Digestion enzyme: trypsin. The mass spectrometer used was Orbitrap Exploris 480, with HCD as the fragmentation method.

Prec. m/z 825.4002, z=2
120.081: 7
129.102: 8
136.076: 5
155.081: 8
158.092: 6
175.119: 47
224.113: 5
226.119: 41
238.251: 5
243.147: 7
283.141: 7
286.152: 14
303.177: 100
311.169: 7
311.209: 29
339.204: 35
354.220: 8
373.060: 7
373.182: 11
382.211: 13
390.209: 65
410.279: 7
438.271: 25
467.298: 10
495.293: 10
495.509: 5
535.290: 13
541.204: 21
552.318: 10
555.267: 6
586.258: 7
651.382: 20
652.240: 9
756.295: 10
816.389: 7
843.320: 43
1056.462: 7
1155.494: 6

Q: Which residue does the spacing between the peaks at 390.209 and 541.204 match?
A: The residue matching the gap of 150.995 is cysteine (C) with trioxidation, residue mass 150.994.

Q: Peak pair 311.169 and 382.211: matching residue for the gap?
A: The gap is 71.042, which matches alanine (A), residue mass 71.037.

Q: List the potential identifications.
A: GVPGAIVNVSSQC(triox)SQR
Reliability: 90%
Other candidates: none

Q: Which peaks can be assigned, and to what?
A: 175.119 y1, 303.177 y2, 390.209 y3, 541.204 y4, 756.295 y6, 843.320 y7, 311.169 b4, 382.211 b5, 495.293 b6, 158.092 y1-NH3, 286.152 y2-NH3, 373.182 y3-NH3, 652.240 y5-NH3, 129.102 a2, 467.298 a6, 816.389 precursor-H2O(2+), 155.081 int(PG), 226.119 int(PGA), 339.204 int(PGAI), 438.271 int(PGAIV), 552.318 int(PGAIVN)